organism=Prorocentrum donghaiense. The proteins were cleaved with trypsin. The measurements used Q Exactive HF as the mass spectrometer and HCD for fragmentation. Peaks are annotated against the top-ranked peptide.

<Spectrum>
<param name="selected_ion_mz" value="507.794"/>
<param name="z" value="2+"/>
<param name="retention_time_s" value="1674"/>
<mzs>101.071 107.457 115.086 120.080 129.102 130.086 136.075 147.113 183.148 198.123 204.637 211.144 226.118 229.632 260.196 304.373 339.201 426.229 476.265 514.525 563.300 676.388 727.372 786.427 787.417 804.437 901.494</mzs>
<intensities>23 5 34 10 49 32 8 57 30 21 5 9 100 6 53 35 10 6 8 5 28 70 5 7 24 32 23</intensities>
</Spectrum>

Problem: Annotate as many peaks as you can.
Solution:
m/z 147.113: y1
m/z 260.196: y2
m/z 476.265: y4
m/z 563.300: y5
m/z 676.388: y6
m/z 804.437: y7
m/z 901.494: y8
m/z 211.144: b2
m/z 339.201: b3
m/z 129.102: y1-18
m/z 130.086: y1-17
m/z 229.632: y4-18(2+)
m/z 786.427: y7-18
m/z 787.417: y7-17
m/z 183.148: a2
m/z 198.123: internal-PQ-28
m/z 226.118: internal-PQ
m/z 426.229: internal-PQLS
m/z 101.071: Q immonium

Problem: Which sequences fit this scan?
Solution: IPQLSSELK - 99%

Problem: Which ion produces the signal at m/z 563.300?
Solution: m/z 563.300, ion y5, the last 5 residues (SSELK), charge 1+.

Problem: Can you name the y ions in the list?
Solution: y1, y2, y4, y5, y6, y7 and y8.

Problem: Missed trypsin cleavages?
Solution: None were missed.

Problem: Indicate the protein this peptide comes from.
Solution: Uncharacterized protein (PCOR1329_LOCUS66433, A0ABN9WDR3, Prorocentrum cordatum), residues 78 to 86; it is shared, with other genes numbering 1.